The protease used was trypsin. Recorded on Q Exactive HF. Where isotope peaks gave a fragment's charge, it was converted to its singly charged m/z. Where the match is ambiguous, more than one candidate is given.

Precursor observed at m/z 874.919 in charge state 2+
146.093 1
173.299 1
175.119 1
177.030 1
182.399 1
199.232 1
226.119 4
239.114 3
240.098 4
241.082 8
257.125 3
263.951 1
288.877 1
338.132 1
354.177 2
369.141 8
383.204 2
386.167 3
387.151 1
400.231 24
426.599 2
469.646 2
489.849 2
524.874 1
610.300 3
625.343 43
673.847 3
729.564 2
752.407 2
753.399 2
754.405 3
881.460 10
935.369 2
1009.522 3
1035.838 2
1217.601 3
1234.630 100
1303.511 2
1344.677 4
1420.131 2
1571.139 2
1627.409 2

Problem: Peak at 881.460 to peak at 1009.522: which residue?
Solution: With a residue mass of 128.059, glutamine (Q) matches the gap of 128.062.

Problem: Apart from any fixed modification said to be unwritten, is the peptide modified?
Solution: No, none to report.

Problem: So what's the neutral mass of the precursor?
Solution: A neutral mass of 1747.823 Da follows from (m/z − 1.00728) × 2.

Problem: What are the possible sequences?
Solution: EEQQPQQQQPQPQR
Confidence: very strong

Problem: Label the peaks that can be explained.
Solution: 175.12 y1, 400.23 y3, 625.34 y5, 753.40 y6, 881.46 y7, 1009.52 y8, 1234.63 y10, 387.15 b3, 383.20 y3-NH3, 1217.60 y10-NH3, 241.08 b2-H2O, 369.14 b3-H2O, 226.12 int QP, 257.13 int QQ, 354.18 int QQP, 386.17 int EQQ

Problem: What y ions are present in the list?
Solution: y1, y3, y5, y6, y7, y8 and y10.